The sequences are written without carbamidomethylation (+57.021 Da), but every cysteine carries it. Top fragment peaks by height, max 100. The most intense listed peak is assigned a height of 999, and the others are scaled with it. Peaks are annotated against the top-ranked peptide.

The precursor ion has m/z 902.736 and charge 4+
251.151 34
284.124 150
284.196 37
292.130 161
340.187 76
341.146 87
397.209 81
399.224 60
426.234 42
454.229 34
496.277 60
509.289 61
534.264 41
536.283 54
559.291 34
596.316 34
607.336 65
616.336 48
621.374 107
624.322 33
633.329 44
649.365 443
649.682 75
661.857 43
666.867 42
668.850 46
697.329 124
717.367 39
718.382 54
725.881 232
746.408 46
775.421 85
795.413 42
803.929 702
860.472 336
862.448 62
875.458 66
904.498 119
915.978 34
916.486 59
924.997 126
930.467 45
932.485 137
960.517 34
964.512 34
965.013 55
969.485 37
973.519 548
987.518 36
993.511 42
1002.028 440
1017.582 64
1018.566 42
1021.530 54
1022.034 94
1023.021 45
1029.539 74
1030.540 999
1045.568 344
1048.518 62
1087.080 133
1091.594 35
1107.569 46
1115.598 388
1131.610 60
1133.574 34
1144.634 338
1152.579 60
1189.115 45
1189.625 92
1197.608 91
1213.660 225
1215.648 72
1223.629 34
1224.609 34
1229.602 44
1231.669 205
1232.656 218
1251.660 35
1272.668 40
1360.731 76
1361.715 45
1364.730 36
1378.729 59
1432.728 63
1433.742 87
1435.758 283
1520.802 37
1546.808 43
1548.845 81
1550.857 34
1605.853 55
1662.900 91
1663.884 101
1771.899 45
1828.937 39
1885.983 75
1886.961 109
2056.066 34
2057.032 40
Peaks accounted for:
251.151,LH internal
284.124,PEG internal
284.196,b3
292.130,y4-17(2+)
340.187,PEI internal
341.146,GGPE internal
397.209,PEGL internal
399.224,b4
496.277,PEGLV internal
536.283,y13(3+)
607.336,b12-18(2+)
616.336,b12(2+)
621.374,a6
649.365,b6
668.850,y10-17(2+)
697.329,y5
717.367,y11-17(2+)
718.382,b14(2+)
725.881,y11(2+)
746.408,b7
775.421,y12(2+)
795.413,y13-17(2+)
803.929,y13(2+)
860.472,y14(2+)
875.458,b8
915.978,y15-18(2+)
916.486,y15-17(2+)
924.997,y15(2+)
932.485,b9
964.512,y16-18(2+)
965.013,y16-17(2+)
973.519,y16(2+)
993.511,y17-17(2+)
1002.028,y17(2+)
1021.530,y18-18(2+)
1022.034,y18-17(2+)
1030.540,y18(2+)
1045.568,b10
1087.080,y19(2+)
1115.598,y20(2+)
1144.634,b11
1189.115,y21(2+)
1189.625,y21(2+) 13C
1197.608,y9
1213.660,b12-18
1223.629,y22-18(2+)
1231.669,b12
1232.656,y22(2+)
1360.731,b13-18
1378.729,b13
1433.742,y11-17
1435.758,b14
1548.845,b15
1605.853,b16
1662.900,b17
Candidate sequences:
1. LAVDLHPEGLVSFGLGGPEIGVPRPQFKPYFDR: very strong
Modifications: none
Intensity explained: 79%
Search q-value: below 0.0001
Measured neutral mass: 3606.915 Da
Residues the ladder does not order: L1-V3, L5-H6, P23-R24, P25-K28, P29-R33

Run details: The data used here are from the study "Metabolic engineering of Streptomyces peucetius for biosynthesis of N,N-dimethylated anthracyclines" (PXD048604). The biological source of the sample is Streptomyces peucetius subsp. caesius. For digestion, trypsin was used. Setup: Q Exactive HF, HCD.